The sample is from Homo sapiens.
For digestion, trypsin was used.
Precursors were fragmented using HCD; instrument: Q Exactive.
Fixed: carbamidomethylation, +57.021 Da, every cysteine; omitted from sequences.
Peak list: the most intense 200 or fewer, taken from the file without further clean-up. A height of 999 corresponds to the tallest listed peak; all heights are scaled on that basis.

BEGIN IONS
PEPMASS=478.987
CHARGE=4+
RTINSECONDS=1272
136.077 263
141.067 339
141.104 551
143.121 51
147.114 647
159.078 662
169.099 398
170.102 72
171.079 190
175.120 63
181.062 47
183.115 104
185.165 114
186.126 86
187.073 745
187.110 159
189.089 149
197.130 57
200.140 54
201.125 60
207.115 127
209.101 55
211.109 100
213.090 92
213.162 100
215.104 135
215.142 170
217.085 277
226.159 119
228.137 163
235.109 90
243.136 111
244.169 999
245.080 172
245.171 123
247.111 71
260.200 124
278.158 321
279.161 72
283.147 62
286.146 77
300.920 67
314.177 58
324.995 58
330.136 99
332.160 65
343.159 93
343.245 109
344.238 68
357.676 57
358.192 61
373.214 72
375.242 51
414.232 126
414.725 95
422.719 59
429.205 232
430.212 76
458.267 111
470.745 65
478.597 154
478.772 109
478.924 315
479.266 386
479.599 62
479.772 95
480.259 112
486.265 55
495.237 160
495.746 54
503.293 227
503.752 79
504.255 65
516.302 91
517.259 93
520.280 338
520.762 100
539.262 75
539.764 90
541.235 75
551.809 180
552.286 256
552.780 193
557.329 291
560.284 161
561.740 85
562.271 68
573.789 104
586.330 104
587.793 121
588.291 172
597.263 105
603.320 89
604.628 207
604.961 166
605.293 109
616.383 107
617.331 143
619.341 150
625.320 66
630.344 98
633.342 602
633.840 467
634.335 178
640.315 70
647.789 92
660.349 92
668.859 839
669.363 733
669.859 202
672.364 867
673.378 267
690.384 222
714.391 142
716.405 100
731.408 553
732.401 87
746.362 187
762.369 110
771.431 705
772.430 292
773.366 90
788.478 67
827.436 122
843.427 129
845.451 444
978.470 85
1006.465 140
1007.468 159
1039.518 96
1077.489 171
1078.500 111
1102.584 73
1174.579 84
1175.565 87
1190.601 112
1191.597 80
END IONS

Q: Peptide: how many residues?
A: 17 amino acid residues.

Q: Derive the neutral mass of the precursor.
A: 1911.919 Da, where the mass equals 4 times (m/z − 1.00728).

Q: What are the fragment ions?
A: {"147.114": "y1", "278.158": "y2", "520.280": "y4", "619.341": "y5", "690.384": "y6", "827.436": "y7", "414.232": "y7^2", "1039.518": "y9", "604.628": "y16^3", "217.085": "b2", "647.789": "b12^2", "672.364": "y6-H2O", "673.378": "y6-NH3", "189.089": "a2", "279.161": "y2 iso1", "604.961": "y16^3 iso1", "605.293": "y16^3 iso2"}

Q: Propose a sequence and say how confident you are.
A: {"TDEEGKDVPDHAVLEMK": "99%"}

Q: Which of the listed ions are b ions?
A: b2 and b12.

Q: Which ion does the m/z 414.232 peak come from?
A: The peak at m/z 414.232 is assigned to y7^2, which represents the last 7 residues (HAVLEMK), charge 2+.